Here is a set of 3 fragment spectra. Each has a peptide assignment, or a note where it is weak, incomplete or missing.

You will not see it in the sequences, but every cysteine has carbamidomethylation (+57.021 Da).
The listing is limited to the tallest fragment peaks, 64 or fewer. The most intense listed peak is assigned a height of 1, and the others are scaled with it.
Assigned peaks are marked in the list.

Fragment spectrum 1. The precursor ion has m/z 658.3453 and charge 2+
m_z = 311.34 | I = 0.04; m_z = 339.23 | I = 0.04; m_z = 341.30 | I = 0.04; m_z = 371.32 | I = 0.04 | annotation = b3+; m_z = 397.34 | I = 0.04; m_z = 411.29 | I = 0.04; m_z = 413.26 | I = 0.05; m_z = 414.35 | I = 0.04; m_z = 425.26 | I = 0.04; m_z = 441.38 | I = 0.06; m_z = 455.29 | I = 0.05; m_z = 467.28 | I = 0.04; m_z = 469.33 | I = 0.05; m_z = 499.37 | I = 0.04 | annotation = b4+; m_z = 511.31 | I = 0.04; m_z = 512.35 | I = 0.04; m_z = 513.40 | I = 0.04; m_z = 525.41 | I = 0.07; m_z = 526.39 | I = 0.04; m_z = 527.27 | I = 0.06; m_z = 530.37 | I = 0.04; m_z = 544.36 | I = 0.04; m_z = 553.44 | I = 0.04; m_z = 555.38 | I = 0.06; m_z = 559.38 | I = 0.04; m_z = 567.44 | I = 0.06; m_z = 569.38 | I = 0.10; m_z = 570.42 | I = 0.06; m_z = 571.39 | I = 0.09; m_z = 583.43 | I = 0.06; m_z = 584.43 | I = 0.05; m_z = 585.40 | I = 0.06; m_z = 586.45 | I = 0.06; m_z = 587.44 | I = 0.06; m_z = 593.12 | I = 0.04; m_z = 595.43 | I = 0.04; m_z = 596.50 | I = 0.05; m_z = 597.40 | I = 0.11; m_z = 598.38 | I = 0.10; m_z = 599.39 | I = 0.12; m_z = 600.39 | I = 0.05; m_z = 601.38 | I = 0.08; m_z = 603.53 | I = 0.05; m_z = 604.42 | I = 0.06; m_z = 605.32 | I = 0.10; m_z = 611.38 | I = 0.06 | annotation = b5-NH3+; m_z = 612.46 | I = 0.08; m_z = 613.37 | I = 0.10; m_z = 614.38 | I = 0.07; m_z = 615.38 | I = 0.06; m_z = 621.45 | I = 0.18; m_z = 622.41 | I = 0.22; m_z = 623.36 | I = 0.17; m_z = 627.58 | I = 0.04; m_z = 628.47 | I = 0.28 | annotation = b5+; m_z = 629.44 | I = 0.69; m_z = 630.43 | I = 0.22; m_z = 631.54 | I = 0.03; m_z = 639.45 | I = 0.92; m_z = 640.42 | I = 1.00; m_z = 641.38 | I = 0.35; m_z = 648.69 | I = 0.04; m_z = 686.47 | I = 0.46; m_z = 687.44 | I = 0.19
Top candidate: ELKKEVM(+15.99)EHR selected as M+1, 0.25; or anything else, 0.75

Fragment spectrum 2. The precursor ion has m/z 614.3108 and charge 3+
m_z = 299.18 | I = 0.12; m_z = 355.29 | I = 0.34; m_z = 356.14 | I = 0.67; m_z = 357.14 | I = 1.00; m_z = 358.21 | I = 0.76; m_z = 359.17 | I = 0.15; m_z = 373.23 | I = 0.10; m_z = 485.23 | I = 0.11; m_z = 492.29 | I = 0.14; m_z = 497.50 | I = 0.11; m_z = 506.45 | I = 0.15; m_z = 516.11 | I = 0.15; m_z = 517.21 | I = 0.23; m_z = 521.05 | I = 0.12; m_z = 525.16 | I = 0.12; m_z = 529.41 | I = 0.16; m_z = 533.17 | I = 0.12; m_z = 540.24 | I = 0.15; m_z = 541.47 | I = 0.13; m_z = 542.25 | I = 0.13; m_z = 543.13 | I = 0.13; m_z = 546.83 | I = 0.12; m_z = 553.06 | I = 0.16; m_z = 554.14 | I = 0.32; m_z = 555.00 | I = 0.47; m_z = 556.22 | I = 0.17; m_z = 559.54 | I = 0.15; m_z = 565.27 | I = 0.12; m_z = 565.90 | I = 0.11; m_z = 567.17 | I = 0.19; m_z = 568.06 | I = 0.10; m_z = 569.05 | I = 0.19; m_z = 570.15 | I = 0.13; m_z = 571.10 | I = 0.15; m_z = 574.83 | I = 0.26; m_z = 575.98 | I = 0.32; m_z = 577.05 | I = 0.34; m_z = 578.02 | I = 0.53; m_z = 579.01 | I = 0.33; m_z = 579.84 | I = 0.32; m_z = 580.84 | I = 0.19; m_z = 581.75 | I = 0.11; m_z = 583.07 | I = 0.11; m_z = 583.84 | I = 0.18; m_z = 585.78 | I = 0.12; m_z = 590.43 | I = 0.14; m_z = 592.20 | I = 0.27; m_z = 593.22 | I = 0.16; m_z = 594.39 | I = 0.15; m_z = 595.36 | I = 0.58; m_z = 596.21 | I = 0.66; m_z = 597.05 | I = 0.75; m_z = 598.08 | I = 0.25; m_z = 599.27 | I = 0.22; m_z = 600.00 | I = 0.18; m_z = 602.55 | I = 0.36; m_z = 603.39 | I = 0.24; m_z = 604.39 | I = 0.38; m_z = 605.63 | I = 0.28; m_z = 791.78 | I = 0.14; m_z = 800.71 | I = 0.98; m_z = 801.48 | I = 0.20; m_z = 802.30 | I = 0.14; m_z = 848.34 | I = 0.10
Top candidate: not identified

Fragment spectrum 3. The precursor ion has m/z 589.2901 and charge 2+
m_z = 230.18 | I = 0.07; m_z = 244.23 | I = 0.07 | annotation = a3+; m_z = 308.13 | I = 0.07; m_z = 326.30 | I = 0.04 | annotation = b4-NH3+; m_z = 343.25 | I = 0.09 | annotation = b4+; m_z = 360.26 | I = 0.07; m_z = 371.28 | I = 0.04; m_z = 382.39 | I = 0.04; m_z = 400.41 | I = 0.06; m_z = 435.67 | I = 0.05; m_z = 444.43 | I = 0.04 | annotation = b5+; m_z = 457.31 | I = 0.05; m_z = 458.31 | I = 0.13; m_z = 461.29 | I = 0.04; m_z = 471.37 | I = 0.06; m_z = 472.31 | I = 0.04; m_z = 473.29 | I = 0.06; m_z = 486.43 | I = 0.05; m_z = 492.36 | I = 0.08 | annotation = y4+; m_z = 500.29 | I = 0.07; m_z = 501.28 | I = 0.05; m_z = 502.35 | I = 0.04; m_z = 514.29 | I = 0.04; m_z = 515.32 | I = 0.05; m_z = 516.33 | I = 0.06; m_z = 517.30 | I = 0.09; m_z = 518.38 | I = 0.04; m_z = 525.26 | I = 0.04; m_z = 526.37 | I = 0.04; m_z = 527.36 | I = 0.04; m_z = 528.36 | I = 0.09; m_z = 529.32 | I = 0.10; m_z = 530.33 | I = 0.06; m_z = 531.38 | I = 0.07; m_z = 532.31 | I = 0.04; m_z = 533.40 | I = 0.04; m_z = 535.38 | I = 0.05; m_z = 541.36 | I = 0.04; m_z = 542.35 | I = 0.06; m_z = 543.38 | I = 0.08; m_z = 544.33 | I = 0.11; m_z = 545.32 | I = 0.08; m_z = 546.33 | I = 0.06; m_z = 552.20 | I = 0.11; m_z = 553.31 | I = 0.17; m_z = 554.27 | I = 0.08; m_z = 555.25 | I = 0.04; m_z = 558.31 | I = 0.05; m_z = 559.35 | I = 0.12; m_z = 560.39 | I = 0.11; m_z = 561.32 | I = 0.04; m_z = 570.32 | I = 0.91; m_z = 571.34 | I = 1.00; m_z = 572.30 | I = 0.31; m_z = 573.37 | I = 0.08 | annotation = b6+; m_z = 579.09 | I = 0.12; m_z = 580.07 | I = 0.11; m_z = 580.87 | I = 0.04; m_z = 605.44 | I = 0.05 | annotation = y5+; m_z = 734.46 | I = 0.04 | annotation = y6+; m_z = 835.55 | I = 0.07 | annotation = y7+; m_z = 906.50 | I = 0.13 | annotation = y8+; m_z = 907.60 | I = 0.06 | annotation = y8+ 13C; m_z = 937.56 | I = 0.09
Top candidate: GN(+0.98)VATEISTER, 0.65; or anything else, 0.35

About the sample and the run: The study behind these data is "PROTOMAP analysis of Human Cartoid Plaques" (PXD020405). Sample: Homo sapiens. The study compares the proteome of ruptured (ulcerated) regions of human carotid atherosclerotic plaques with stable plaque tissue from the same specimens, using the PROTOMAP approach. Sample conditions: material: carotid atherosclerotic plaque tissue; clinical group: carotid atherosclerosis; method: SDS-PAGE in-gel tryptic digest, label-free LC-MS/MS; fraction: gel band 15. Protein digestion was performed with trypsin. Method used for fragmentation: CID. Expect fragment mass errors of up to 0.5 m/z.